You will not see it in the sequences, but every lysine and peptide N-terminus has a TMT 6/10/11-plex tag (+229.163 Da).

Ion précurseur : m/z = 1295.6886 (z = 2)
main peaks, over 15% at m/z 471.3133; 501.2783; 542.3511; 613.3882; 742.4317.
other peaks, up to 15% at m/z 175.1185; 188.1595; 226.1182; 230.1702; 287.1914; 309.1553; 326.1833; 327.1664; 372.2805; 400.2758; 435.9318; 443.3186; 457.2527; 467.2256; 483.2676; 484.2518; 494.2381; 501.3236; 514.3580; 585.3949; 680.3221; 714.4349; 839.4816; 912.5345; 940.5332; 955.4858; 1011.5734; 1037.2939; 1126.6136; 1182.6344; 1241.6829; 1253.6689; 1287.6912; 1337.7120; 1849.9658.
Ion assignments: y1 175.1185, y5 501.2783, y9 955.4858, y13 1337.7120, b1 287.1914, b2 400.2758, b3 471.3133, b4 542.3511, b5 613.3882, b6 742.4317, b7 839.4816, b8 940.5332, b9 1011.5734, b11 1182.6344, b12 1253.6689, y5-H2O 483.2676, y5-NH3 484.2518, a2 372.2805, a3 443.3186, a4 514.3580, a5 585.3949, a6 714.4349, a8 912.5345, GAP internal 226.1182, GAPT internal 327.1664, tag ion 230.1702
Rank 1: GLAAAEPTANGAPTLAPLEDPGATR
ID confidence: 99%
Formula: C109[13C]4H185N30[15N]O38 | Bonds covered: 14 of 24 | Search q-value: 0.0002 | Source protein: Amino acid transporter (SLC1A5, K7ZSN9) | Protein's organism: Canis lupus

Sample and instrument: The sample is from Canis lupus familiaris. Enzyme: trypsin. Run on Orbitrap Fusion Lumos.